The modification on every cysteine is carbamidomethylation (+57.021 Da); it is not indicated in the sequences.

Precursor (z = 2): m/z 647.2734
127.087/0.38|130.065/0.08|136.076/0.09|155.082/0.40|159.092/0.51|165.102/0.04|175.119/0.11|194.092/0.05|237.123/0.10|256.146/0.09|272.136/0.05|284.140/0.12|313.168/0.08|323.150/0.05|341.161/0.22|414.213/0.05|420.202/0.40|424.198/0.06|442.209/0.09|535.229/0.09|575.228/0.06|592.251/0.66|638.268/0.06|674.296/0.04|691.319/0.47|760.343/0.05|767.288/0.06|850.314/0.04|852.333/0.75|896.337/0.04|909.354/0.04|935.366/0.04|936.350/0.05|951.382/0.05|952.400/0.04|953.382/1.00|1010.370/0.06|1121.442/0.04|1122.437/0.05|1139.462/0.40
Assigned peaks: 175.119 (y1); 852.333 (y7); 953.382 (y8); 1139.462 (y9); 155.082 (b2); 341.161 (b3); 442.209 (b4); 272.136 (y2-H2O); 575.228 (y5-H2O); 674.296 (y6-H2O); 935.366 (y8-H2O); 936.350 (y8-NH3); 1121.442 (y9-H2O); 1122.437 (y9-NH3); 323.150 (b3-H2O); 424.198 (b4-H2O); 127.087 (a2); 313.168 (a3); 414.213 (a4); 638.268 (p-H2O 2+); 256.146 (int. PW-CO); 284.140 (int. PW); 159.092 (immonium W)
Candidate sequences:
- GPWTCVGDMN(deam)R (prob. 0.70)
- GPWTCVGDMNR with an M+1 precursor (prob. 0.20)
Measured neutral mass: 1292.532 Da

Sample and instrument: Organism(s): Homo sapiens. Proteolysis was carried out with trypsin. Fragmented by HCD.